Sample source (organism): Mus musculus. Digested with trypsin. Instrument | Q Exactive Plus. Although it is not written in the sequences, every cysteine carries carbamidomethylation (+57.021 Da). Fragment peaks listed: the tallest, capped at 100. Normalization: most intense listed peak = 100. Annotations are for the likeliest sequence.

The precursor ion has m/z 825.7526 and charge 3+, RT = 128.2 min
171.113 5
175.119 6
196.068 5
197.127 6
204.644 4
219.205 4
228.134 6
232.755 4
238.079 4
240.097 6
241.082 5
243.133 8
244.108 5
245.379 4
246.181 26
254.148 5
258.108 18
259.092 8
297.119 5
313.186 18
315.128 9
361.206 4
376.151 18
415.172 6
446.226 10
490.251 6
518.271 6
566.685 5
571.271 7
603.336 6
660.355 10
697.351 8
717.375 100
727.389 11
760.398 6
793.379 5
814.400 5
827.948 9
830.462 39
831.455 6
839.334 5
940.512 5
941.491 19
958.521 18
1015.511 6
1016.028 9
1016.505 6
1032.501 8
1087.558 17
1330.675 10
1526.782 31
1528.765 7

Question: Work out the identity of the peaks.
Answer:
- y7, 717.38
- y8, 830.46
- y14, 1526.78
- y2, 246.18
- y9-NH3, 941.49
- b3-H2O, 258.11
- y9, 958.52
- internal LM(ox)D, 376.15
- y10, 1087.56
- y6, 660.36
- y12, 1330.68
- b5, 446.23
- y15++, 827.95
- b4-H2O, 315.13
- internal LE, 243.13
- y5, 603.34
- y4, 490.25
- internal IGG, 228.13
- internal PV, 197.13
- y18++, 1015.51
- b15-H2O++, 814.40
- internal GL, 171.11
- y9-H2O, 940.51
- internal GW, 244.11
- internal PVG, 254.15
- y3, 361.21

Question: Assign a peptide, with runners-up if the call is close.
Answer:
#1 SSTGLM(ox)DIKPVGWEQIGGLEDVK: 99%

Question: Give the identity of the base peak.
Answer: At m/z 717.375 the ion is y7, which denotes the last 7 residues (GGLEDVK), charge 1+.

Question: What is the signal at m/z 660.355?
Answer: The peak at m/z 660.355 is assigned to y6, which represents the last 6 residues (GLEDVK), charge 1+.